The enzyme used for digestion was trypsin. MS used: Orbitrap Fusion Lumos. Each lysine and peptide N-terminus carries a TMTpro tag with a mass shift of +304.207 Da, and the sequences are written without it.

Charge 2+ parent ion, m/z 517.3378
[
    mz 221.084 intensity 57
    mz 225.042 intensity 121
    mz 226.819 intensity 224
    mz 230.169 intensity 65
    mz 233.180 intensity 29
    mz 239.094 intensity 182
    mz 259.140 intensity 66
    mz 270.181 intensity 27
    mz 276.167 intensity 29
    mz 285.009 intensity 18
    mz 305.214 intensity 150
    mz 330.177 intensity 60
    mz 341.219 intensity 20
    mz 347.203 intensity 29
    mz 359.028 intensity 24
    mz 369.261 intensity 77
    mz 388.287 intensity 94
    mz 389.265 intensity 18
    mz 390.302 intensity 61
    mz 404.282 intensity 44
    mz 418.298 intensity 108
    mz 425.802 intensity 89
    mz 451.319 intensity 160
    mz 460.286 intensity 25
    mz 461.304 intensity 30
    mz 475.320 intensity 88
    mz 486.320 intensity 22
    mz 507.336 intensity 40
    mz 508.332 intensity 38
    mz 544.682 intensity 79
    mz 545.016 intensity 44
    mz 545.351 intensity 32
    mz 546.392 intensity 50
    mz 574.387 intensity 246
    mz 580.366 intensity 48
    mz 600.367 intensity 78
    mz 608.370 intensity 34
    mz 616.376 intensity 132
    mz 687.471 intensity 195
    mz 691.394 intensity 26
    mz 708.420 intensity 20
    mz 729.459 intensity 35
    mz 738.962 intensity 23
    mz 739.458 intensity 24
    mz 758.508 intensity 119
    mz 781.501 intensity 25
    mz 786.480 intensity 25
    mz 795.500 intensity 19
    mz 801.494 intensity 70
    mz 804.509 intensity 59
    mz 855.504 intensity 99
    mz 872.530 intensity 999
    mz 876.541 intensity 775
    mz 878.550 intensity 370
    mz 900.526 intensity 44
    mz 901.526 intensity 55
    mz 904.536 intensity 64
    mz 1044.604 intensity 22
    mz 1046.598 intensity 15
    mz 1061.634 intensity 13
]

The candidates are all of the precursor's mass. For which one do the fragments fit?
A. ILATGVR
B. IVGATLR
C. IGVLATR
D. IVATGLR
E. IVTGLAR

The peptide is IGVLATR (C).

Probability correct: 98%
Labelled peaks: 276.167 y2 +TR | 347.203 y3 +A | 460.286 y4 +L | 616.376 y6 +GV | 418.298 b1 +I | 475.320 b2 +G | 574.387 b3 +V | 687.471 b4 +L | 758.508 b5 +A | 259.140 y2-NH3 | 330.177 y3-NH3 | 390.302 a1 | 546.392 a3 | 508.332 prec-H2O++ | 270.181 int(GVL) | 341.219 int(GVLA) | 305.214 tag ion